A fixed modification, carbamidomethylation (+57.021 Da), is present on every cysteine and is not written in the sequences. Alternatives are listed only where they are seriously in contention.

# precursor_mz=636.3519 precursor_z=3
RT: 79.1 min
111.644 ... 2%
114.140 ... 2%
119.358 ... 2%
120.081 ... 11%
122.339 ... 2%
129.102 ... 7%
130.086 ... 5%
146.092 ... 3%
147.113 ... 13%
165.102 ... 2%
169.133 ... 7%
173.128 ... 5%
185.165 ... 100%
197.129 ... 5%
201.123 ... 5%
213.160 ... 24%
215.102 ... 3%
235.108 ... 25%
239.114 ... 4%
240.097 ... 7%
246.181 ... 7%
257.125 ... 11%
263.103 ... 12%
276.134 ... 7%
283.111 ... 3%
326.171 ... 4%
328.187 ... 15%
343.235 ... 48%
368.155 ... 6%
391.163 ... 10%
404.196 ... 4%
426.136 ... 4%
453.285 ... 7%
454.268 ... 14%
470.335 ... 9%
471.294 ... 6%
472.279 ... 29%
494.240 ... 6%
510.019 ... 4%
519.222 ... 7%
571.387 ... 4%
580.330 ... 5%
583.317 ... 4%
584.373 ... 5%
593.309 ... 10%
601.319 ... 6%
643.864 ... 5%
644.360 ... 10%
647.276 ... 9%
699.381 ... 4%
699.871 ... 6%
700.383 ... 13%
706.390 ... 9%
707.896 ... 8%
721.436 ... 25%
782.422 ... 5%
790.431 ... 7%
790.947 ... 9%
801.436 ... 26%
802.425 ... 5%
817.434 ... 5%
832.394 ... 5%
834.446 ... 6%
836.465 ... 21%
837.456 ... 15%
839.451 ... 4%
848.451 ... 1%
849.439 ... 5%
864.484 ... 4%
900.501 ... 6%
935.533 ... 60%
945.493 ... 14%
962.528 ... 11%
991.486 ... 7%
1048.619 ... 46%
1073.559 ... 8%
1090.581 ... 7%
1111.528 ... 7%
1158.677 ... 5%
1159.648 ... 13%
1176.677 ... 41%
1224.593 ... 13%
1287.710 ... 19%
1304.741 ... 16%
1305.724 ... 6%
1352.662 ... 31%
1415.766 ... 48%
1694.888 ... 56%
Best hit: LVDFQQQIVDHIQPVK
Estimated probability: 0.99
Modified residues: none
Explained intensity: 67%
From protein: Polyribonucleotide nucleotidyltransferase (pnp, Q99UJ8)
Position in protein: 215-230
Protein's organism: Staphylococcus aureus
Precursor neutral mass: 1906.034 Da
Peak identities: 147.11 -> y1, 246.18 -> y2, 343.24 -> y3, 471.29 -> y4, 584.37 -> y5, 721.44 -> y6, 836.47 -> y7, 935.53 -> y8, 1048.62 -> y9, 1176.68 -> y10, 1304.74 -> y11, 790.43 -> y13^2, 1694.89 -> y14, 213.16 -> b2, 328.19 -> b3, 129.10 -> y1-H2O, 130.09 -> y1-NH3, 453.29 -> y4-H2O, 454.27 -> y4-NH3, 1159.65 -> y10-NH3, 580.33 -> y10-NH3^2, 1287.71 -> y11-NH3, 643.86 -> y11-H2O^2, 644.36 -> y11-NH3^2, 1415.77 -> y12-NH3, 707.90 -> y12-H2O^2, 185.17 -> a2, 169.13 -> internal PV-CO, 197.13 -> internal PV, 215.10 -> internal VD, 235.11 -> internal DF-CO, 257.13 -> internal QQ, 263.10 -> internal DF, 276.13 -> internal FQ, 391.16 -> internal DFQ, 404.20 -> internal FQQ, 494.24 -> internal DHIQ, 519.22 -> internal DFQQ, 120.08 -> imm. F
Probable second peptide in the scan: GKDFIFEATVTVEPEVK, 3+, precursor 637.00. Ions: 472.28 -> y4, 601.32 -> y5, 801.44 -> y7, 900.50 -> y8

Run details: The sample material stems from Staphylococcus aureus. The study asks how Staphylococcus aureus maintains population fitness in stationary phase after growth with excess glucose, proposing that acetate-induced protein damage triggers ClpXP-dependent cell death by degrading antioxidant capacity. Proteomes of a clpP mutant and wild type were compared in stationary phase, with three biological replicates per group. Digest: trypsin. The instrument was Orbitrap Fusion Lumos.